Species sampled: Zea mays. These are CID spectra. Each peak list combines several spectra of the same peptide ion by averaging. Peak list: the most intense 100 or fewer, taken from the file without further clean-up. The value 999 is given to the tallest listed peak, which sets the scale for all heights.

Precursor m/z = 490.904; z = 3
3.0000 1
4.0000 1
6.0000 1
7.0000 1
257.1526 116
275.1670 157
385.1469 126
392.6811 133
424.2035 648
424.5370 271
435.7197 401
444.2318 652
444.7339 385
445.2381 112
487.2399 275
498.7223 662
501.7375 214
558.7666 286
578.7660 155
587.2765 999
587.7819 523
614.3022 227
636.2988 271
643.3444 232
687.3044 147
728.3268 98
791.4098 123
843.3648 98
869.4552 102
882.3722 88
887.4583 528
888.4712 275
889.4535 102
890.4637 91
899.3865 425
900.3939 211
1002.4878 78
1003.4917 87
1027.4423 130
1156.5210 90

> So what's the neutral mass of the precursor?
Multiplying (m/z − 1.00728) by 3 gives a neutral mass of 1469.690 Da.

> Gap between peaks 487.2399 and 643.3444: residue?
A gap of 156.1045 fits arginine (R), residue mass 156.1011.

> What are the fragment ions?
275.1670  y2+
487.2399  y4+
643.3444  y5+
887.4583  y7+
444.2318  y7++
1002.4878  y8+
501.7375  y8++
558.7666  y9++
587.2765  y10++
424.2035  y11+++
257.1526  y2-H2O+
869.4552  y7-H2O+
435.7197  y7-NH3++
1156.5210  y10-NH3+
578.7660  y10-NH3++
424.5370  y11+++ isotope
444.7339  y7++ isotope
445.2381  y7++ 2nd isotope
587.7819  y10++ isotope
888.4712  y7+ isotope
1003.4917  y8+ isotope

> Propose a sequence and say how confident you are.
* EAPGNDPFRPDQK (0.99)